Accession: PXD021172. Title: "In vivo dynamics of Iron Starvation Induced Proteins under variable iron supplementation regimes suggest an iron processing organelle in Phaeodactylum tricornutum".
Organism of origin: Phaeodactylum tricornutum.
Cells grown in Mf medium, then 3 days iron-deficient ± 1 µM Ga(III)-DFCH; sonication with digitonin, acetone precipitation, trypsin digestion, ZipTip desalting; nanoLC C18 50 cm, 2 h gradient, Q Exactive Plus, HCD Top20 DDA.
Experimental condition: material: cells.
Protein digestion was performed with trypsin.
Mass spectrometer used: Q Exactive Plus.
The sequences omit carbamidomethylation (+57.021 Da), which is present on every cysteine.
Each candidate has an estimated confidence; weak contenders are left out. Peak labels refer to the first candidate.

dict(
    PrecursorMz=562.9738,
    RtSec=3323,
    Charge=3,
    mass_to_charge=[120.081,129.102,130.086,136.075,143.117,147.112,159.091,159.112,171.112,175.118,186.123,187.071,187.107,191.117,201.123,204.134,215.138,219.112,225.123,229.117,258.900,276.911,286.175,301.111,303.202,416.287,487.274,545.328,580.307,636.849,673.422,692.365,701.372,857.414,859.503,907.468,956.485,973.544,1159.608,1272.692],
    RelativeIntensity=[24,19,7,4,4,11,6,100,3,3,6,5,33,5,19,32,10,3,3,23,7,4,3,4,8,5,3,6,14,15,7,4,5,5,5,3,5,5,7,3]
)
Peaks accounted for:
mz,ion
147.112,y1 +K
204.134,y2 +G
303.202,y3 +V
416.287,y4 +L
545.328,y5 +E
673.422,y6 +K
859.503,y7 +W
973.544,y8 +N
487.274,y8 2+
1159.608,y10 +GE
580.307,y10 2+
1272.692,y11 +L
636.849,y11 2+
701.372,y12 2+ +E
187.107,b2 +SV
286.175,b3 +V
129.102,y1-H2O
130.086,y1-NH3
186.123,y2-H2O
692.365,y12-H2O 2+
159.112,a2
143.117,int. LG-CO
171.112,int. LG
187.071,int. GE
201.123,int. VE-CO
229.117,int. VE
301.111,int. GEN
159.091,imm(W)
Call: SVVELGENWKELVGK
P(correct): 0.99
Modifications: none; Precursor mass error: +0.4 ppm; Explained intensity: 83%; Bond coverage: 12 of 14; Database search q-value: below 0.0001